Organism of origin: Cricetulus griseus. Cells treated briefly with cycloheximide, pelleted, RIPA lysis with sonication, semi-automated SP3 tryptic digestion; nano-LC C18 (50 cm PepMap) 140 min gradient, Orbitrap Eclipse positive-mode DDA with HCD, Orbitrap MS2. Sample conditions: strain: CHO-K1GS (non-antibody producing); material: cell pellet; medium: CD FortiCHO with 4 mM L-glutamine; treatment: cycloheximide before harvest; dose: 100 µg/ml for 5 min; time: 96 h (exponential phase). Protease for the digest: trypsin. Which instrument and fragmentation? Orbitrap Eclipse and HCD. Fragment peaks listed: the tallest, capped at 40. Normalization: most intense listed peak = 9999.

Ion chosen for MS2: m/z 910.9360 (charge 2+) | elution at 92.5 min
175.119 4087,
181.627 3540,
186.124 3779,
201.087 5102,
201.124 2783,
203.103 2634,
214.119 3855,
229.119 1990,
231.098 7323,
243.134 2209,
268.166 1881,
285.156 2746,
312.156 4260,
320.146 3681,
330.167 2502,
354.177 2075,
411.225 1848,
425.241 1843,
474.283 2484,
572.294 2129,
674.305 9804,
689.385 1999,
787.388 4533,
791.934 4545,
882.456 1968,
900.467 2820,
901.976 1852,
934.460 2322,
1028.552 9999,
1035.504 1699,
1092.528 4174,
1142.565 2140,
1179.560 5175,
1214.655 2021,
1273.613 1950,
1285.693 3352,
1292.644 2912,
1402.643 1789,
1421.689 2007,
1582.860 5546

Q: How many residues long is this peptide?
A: Its length is 16 residues.

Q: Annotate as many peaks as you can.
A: 201.087 -> y2-18; 201.124 -> a2; 229.119 -> b2; 312.156 -> b3-18; 320.146 -> y3; 330.167 -> b3; 425.241 -> b4-18; 572.294 -> b5; 787.388 -> b7; 882.456 -> b8-18; 900.467 -> b8; 1142.565 -> b10; 1273.613 -> b11; 1402.643 -> b12

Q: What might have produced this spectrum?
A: EVTLESQLQNMEVTEA
Confidence: high, 99%

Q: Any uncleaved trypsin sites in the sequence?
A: No missed sites.